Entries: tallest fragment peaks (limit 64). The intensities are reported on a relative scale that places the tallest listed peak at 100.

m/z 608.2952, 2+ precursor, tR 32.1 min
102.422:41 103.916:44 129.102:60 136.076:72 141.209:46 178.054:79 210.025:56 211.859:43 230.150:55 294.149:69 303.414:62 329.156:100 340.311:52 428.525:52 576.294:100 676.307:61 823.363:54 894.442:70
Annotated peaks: {"294.149": "y2", "329.156": "b3", "676.307": "b6", "823.363": "b7", "129.102": "y1-H2O", "230.150": "y2-CH4SO", "576.294": "prec-CH4SO++", "136.076": "Imm-Y"}
Sequence: RGDPSYFVM[+15.9949]K
Match confidence: very likely, 90%
Modifications: oxidation on M9; Chemical formula: C54H82N14O16S; Calculated monoisotopic mass: 1214.5754 Da; Intensity explained: 51%; Bond coverage: 4 of 9; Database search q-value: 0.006

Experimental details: The proteins had been digested by trypsin. Data were collected with HCD fragmentation on Q Exactive.